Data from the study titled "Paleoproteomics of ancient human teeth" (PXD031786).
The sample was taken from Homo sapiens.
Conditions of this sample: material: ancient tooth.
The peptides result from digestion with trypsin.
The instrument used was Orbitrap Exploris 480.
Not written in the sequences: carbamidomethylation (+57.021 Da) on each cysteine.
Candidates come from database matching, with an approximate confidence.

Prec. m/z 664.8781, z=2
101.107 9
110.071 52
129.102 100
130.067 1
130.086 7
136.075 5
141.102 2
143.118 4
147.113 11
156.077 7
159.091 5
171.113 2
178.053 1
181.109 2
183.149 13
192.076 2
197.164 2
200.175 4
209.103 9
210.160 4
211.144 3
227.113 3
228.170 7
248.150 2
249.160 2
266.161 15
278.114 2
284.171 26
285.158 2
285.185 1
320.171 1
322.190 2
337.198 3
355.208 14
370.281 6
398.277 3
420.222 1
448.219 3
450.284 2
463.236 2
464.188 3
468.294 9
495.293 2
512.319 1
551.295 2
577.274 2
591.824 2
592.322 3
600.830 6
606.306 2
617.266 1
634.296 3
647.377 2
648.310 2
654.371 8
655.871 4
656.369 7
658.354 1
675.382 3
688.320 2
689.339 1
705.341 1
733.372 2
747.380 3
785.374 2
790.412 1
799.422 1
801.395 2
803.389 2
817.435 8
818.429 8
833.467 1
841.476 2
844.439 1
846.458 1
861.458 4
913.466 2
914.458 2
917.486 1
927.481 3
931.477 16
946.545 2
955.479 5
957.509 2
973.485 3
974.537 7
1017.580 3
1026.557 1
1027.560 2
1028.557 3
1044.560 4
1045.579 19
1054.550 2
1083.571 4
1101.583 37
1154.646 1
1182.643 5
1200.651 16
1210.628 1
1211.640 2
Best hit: KVGINYWLAHK
Confidence in the match: 0.99
Next best: none in contention
Theoretical neutral mass: 1327.7401 Da
Error: +1.2 ppm
Explained intensity: 82%
Source protein: Alpha-lactalbumin (LALBA, P00711)
Protein positions: 117-127
Cleavage: one end was not made by the enzyme
Residues the ladder does not order: none
Assignments:
a_1: 101.107
imm H: 110.071
y_1-H2O: 129.102
y_1-NH3: 130.086
imm Y: 136.075
internal GI-CO: 143.118
y_1: 147.113
imm W: 159.091
internal GI: 171.113
internal AH-CO: 181.109
a_2: 200.175
internal AH: 209.103
b_2-H2O: 210.160
b_2-NH3: 211.144
b_2: 228.170
b_5-NH3^2: 248.150
y_2-H2O: 266.161
internal NY: 278.114
y_2: 284.171
internal GIN: 285.158
internal LAH: 322.190
y_3-H2O: 337.198
y_3: 355.208
a_4: 370.281
b_4: 398.277
internal GINY: 448.219
y_4-H2O: 450.284
internal YWL: 463.236
y_4: 468.294
b_5-NH3: 495.293
b_5: 512.319
y_9^2: 551.295
internal INYW: 577.274
b_10^2: 591.824
y_10-NH3^2: 592.322
y_10^2: 600.830
y_5: 654.371
parent-H2O^2: 655.871
parent-NH3^2: 656.369
b_6-NH3: 658.354
b_6: 675.382
y_6: 817.435
a_7: 833.467
b_7-NH3: 844.439
b_7: 861.458
y_7-NH3: 914.458
y_7: 931.477
a_8: 946.545
b_8-NH3: 957.509
b_8: 974.537
a_9: 1017.580
b_9-NH3: 1028.557
y_8: 1044.560
b_9: 1045.579
y_9: 1101.583
a_10: 1154.646
b_10: 1182.643
y_10: 1200.651